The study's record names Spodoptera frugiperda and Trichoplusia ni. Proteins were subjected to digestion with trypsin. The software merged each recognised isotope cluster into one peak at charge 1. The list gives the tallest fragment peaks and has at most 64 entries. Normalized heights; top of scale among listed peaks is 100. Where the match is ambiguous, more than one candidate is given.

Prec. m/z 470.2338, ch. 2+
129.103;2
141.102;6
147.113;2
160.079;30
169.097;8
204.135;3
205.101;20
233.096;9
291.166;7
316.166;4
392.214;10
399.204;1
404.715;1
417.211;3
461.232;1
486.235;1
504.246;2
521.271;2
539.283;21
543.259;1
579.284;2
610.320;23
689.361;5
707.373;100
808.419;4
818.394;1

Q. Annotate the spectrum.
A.
y1 +K 147.11
y2 +G 204.14
y3 +S 291.17
y4 +T 392.21
y5 +F 539.28
y6 +A 610.32
y7 +P 707.37
y8 +T 808.42
y8²⁺ 404.72
b2 +MT 233.10
y1-H2O 129.10
y5-H2O 521.27
y7-H2O 689.36
a2 205.10
prec-H2O²⁺ 461.23
int(PA-CO) 141.10
int(PA) 169.10
int(PAF) 316.17
int(TPAF) 417.21
int(PAFTS) 504.25

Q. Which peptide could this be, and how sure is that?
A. MTPAFTSGK (99%)

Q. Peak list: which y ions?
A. y1, y2, y3, y4, y5, y6, y7 and y8.

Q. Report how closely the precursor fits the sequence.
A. With a calculated m/z of 470.2339, the error comes to -0.1 ppm.